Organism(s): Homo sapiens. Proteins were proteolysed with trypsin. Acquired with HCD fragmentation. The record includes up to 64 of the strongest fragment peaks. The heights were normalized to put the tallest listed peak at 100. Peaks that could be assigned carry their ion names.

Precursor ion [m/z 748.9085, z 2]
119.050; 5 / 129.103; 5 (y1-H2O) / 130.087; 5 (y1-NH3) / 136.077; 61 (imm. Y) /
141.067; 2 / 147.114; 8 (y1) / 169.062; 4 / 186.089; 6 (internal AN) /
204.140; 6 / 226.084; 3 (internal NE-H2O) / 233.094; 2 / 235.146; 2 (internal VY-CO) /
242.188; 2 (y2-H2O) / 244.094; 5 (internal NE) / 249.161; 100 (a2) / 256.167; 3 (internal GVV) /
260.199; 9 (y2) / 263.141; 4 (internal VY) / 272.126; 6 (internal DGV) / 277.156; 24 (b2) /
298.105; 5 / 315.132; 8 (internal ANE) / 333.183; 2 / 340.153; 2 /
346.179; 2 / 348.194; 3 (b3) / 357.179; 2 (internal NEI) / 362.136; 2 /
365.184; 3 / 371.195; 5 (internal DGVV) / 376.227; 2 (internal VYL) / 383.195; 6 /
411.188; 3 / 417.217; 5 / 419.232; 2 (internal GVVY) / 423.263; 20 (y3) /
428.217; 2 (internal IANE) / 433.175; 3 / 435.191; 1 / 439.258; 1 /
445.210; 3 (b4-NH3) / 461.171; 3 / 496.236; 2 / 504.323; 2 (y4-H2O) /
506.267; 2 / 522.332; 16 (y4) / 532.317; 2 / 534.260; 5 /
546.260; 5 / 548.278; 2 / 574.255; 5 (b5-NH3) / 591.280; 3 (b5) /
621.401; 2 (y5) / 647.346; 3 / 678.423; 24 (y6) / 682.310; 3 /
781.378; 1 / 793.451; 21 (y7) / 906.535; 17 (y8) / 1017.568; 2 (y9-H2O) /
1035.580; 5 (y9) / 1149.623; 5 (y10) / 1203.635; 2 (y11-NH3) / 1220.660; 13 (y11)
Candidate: YIANEIDGVVYLK
ID confidence: almost certain
Next best: none in contention
Formula: C70H109N15O21
Monoisotopic mass: 1495.7922 Da
Mass error: +6.8 ppm
Intensity explained: 83%
From protein: Protocadherin-20 (PCDH20, Q8N6Y1)
Taxon: Homo sapiens
Observed mass: 1495.802 Da
Order not shown by the fragments: Y1-I2